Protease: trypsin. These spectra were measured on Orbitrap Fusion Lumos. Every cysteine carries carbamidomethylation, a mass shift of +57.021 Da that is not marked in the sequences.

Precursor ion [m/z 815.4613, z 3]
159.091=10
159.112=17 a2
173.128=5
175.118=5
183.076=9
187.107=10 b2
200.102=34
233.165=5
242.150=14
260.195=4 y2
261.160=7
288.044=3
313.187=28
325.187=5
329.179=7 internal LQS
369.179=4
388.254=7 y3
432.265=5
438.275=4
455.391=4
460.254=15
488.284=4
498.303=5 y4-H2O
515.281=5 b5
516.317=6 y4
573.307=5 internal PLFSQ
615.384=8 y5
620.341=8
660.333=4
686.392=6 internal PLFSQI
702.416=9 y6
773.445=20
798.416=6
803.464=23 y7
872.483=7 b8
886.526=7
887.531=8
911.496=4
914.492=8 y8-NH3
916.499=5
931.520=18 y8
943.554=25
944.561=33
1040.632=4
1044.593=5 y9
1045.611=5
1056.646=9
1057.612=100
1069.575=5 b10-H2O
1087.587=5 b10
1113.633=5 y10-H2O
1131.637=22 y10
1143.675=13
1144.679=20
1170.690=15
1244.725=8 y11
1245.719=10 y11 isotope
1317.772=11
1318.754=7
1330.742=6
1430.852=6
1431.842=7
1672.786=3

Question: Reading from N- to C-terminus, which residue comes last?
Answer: Lysine, written K.

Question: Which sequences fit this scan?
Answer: SVLQSPLFSQILSLQTSVQQLK
P(correct): 99%

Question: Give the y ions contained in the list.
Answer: y2, y3, y4, y5, y6, y7, y8, y9, y10 and y11.